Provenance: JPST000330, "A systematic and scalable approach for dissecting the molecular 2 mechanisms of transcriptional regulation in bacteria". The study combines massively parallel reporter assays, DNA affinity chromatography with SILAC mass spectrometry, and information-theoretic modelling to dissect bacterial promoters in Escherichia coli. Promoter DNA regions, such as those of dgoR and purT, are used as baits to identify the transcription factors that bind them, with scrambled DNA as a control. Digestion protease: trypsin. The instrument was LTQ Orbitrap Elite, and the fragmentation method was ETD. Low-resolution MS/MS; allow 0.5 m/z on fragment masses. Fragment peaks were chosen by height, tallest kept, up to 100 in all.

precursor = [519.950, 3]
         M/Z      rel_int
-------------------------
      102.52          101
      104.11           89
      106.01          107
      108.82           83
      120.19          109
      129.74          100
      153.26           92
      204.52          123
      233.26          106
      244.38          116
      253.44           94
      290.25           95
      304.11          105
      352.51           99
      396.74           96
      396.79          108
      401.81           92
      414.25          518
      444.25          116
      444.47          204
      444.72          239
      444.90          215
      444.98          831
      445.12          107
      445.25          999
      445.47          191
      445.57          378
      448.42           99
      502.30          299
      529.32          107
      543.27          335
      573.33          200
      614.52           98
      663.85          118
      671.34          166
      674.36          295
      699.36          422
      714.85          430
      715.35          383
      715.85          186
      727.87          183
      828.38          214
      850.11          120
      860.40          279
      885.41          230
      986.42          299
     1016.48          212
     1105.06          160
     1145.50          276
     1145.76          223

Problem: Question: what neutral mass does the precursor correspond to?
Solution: 1556.828 Da [(m/z − 1.00728) × 3].

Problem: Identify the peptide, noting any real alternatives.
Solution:
1) SQLRATGEREVPSK - very high

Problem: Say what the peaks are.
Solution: 414.25 = z4; 502.30 = c4; 529.32 = z10++; 543.27 = z5; 573.33 = c5; 663.85 = z12++; 671.34 = c12++; 674.36 = c6; 699.36 = z6; 714.85 = c13++; 727.87 = z13++; 828.38 = z7; 860.40 = c8; 885.41 = z8; 986.42 = z9; 1016.48 = c9; 1145.50 = c10

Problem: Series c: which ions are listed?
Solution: c4, c5, c6, c8, c9, c10, c12 and c13.

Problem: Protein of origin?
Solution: Transcriptional repressor NrdR (nrdR, P0A8D2), residues 93 to 106.